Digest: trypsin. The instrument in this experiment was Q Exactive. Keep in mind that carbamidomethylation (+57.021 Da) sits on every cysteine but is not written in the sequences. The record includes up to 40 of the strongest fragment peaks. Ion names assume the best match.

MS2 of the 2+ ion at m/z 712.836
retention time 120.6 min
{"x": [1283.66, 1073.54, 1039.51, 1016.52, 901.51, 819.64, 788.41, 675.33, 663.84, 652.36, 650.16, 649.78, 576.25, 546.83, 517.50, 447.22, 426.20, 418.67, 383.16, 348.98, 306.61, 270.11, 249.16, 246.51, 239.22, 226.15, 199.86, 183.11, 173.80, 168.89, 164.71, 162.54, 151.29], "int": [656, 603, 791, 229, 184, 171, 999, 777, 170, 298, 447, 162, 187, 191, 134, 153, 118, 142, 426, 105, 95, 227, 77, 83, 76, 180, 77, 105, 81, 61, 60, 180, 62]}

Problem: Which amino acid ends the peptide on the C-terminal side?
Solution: The residue is lysine (K).

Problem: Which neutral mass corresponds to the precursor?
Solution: Neutral mass: 1423.657 Da; formula: (m/z − 1.00728) × 2.

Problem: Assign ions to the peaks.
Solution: 788.41 [y7+]; 675.33 [y6+]; 1073.54 [y10+]; 652.36 [b7-H3PO4+]; 1016.52 [y9+]; 576.25 [y5+]; 901.51 [y8+]; 663.84 [precursor-H3PO4++]; 447.22 [y4+]; 426.20 [b5-H3PO4+]

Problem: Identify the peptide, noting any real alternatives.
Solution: AS(+79.97)LGDLLVENADK (almost certain)

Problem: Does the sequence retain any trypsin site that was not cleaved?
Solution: No site was missed.

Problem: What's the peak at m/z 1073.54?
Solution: For m/z 1073.54, the assignment is y10+: the last 10 residues (GDLLVENADK), charge 1+.